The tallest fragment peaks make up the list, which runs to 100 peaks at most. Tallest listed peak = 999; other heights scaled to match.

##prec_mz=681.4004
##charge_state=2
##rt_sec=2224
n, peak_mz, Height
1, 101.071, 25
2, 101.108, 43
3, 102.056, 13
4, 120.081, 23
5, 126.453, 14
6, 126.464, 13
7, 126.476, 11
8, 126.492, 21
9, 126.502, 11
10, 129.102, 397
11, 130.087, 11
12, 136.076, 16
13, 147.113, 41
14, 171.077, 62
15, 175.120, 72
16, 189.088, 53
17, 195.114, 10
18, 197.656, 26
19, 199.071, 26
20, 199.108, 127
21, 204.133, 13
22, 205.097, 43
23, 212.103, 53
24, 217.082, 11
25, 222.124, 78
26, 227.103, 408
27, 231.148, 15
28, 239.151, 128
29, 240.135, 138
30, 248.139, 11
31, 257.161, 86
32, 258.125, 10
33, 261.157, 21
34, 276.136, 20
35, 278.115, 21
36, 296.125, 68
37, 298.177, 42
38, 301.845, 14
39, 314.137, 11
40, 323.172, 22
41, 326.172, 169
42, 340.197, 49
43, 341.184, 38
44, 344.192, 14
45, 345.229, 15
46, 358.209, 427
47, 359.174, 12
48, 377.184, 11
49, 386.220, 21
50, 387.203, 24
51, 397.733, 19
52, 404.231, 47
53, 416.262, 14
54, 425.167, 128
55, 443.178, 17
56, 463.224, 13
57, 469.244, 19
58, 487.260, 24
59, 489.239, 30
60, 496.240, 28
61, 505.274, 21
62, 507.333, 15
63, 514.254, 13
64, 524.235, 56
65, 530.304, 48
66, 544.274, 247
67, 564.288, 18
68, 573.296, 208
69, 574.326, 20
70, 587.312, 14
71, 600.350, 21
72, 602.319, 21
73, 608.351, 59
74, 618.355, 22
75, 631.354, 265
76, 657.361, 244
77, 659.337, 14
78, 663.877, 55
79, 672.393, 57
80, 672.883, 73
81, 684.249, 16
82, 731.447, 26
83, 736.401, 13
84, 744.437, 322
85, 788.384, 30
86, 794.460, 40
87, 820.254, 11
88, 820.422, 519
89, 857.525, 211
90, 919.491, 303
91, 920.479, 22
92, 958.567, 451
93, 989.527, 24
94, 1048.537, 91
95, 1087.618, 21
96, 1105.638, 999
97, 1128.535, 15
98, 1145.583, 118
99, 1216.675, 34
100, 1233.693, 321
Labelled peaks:
  175.12 y_1
  345.23 y_3
  416.26 y_4
  530.30 y_5
  631.35 y_6
  744.44 y_7
  857.53 y_8
  958.57 y_9
  1105.64 y_10
  1233.69 y_11
  257.16 b_2
  404.23 b_3
  505.27 b_4
  618.36 b_5
  731.45 b_6
  1087.62 y_10-H2O
  1216.68 y_11-NH3
  608.35 y_11-H2O++
  239.15 b_2-H2O
  240.14 b_2-NH3
  386.22 b_3-H2O
  387.20 b_3-NH3
  487.26 b_4-H2O
  600.35 b_5-H2O
  101.11 a_1
  672.39 precursor-H2O++
  672.88 precursor-NH3++
  248.14 int QF-CO
  276.14 int QF
  359.17 int QFT-H2O
  377.18 int QFT
  101.07 imm(Q)
  120.08 imm(F)
Candidates, best first:
#1 KQFTLLTNAAVR | almost certain
Elemental formula: C61H104N18O17
Monoisotopic mass: 1360.7827 Da
Mass error: +2.6 ppm
Share of listed intensity explained: 43%
Protein's organism: Sordaria macrospora
Order not fixed by the main ion series: A10-V11
Apparently also in the isolation window: ESPEVYLGEPNK, charge 2, m/z 681.33; its peaks: y_1 147.11, b_2 217.08, y_2 261.16, b_3 314.14, y_3 358.21, b_4 443.18, y_5 544.27, y_6 657.36, y_7 820.42, y_8 919.49, y_9 1048.54, y_10 1145.58

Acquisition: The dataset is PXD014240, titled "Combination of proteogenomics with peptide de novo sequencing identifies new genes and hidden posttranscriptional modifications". The sample under study is from Sordaria macrospora. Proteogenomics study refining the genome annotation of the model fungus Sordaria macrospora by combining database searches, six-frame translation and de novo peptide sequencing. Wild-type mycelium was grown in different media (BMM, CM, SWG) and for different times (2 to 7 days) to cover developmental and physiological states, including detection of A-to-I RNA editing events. Sample details: strain: R19027 (wild type); genotype: wild type; genome: PRJNA391581; material: mycelium; time: 7 days; medium: BMM liquid medium; method: trypsin digestion, pH 8. Protease: trypsin.